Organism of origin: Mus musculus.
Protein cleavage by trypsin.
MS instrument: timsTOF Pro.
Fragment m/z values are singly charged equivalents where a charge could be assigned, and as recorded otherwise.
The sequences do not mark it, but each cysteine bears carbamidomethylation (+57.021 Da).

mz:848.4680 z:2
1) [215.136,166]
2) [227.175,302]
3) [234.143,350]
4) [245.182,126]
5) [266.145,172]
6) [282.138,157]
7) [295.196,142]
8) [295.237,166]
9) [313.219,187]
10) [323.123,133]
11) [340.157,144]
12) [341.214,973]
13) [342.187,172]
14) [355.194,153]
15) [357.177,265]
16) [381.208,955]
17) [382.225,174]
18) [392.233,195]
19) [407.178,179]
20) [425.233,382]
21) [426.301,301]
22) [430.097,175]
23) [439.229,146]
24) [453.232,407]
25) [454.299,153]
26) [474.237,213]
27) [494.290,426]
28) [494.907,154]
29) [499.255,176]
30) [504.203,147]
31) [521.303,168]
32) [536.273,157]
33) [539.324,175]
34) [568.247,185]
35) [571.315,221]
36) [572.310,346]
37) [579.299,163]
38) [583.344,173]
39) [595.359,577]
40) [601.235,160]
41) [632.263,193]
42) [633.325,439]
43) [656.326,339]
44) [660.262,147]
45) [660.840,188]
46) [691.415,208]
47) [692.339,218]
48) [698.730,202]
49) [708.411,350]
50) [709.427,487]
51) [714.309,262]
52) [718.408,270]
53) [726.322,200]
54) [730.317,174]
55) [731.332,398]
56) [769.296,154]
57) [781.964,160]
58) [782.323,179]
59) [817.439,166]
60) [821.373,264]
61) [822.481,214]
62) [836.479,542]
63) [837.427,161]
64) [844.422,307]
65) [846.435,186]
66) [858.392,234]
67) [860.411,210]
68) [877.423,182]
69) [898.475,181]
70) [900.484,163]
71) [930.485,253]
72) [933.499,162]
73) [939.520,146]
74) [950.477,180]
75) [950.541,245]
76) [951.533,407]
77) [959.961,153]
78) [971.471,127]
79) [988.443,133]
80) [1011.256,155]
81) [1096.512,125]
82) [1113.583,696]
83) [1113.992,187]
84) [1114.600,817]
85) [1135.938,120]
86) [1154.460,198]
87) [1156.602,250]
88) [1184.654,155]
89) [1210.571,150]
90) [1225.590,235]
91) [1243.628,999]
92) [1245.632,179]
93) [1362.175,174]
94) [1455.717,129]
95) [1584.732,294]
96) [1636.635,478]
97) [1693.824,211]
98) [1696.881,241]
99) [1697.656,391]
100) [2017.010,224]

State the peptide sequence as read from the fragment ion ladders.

The precursor, m/z 848.4680 with charge state 2+, has neutral mass 1694.921 Da.

y ions, from the C-terminus, starting at water plus a proton (19.018):
y2 234.143: +215.125 = a gap that may be K + S (this step gives no order)
y3 381.208: +147.065 = F
y4 494.290: +113.082 = L/I
y6 708.411: +214.121 = a gap that may be L/I + T (this step gives no order)
y7 836.479: +128.068 = Q
y8 950.541: +114.062 = N
Gap between the last y ion and the whole peptide (MH+): 745.39 = a gap that this step does not resolve

b ladder (N-terminus first), start = proton (1.007):
b2 227.175: +226.168 = maybe L/I + L/I
b3 341.214: +114.039 = N
b4 454.299: +113.085 = L/I
b5 583.344: +129.045 = E

b 583.344 plus y 950.541 differs from the neutral mass plus two protons by 163.05 = Y

What the steps support is [226.168]NLEYNQ[214.121]LF[215.125]; they leave the rest open. Any L could be I.

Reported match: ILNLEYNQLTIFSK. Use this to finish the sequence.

IL weighs 226.168, for the gap of 226.168.
LT weighs 214.132, for the gap of 214.121.
SK weighs 215.127, for the gap of 215.125.
Peptide mass: 1694.924 Da (calculated).

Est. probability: 99%
Assignments: 227.175 [b2], 234.143 [y2], 313.219 [a3], 341.214 [b3], 357.177 [internal NLE], 381.208 [y3], 426.301 [a4], 454.299 [b4], 494.290 [y4], 583.344 [b5], 691.415 [y6-NH3], 708.411 [y6], 836.479 [y7], 933.499 [y8-NH3], 950.541 [y8], 971.471 [b8-NH3], 1113.583 [y9], 1225.590 [y10-NH3]